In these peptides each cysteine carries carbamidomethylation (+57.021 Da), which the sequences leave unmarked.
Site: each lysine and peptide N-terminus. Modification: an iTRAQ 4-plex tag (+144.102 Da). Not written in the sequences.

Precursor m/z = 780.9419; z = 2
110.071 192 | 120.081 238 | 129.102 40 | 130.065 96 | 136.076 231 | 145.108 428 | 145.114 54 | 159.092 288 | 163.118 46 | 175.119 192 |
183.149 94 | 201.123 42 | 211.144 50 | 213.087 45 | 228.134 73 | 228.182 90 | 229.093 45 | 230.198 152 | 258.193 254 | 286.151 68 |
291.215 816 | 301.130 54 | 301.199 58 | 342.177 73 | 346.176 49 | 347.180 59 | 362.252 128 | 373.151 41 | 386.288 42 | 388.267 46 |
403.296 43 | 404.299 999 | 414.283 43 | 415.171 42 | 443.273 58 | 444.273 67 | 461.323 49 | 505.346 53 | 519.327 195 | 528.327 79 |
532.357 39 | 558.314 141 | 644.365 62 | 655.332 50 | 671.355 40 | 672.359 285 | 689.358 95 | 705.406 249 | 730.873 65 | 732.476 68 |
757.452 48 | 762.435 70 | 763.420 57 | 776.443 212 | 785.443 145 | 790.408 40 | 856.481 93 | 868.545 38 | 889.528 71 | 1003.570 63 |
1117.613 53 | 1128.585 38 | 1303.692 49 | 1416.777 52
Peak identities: 291.215 = y1+ +K, 404.299 = y2+ +L, 519.327 = y3+ +D, 705.406 = y4+ +W, 776.443 = y5+ +A, 889.528 = y6+ +L, 1003.570 = y7+ +N, 1117.613 = y8+ +N, 1303.692 = y9+ +W, 258.193 = b1+ +L, 444.273 = b2+ +W, 558.314 = b3+ +N, 672.359 = b4+ +N, 785.443 = b5+ +L, 856.481 = b6+ +A, 386.288 = y2-H2O+, 655.332 = b4-NH3+, 230.198 = a1+, 644.365 = a4+, 757.452 = a5+, 228.134 = int. NL, 229.093 = int. NN, 301.130 = int. WN, 342.177 = int. NNL, 373.151 = int. AWD, 415.171 = int. WNN, 159.092 = imm W, 145.108 = whole tag
Candidate: LWNNLAWDLK
Probability: 0.99
PTMs: only the fixed ones | Mass error: -0.7 ppm | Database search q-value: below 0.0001 | Protein match: Epididymis-specific alpha-mannosidase (Man2b2, O54782) | Species: Mus musculus | Measured neutral mass: 1559.869 Da

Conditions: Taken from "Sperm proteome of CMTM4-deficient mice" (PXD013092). The sample derives from Mus musculus. Sample details: material: sperm; itraq mix: Cmtm4 knockout and wild type. Digested with trypsin. Recorded on Q Exactive.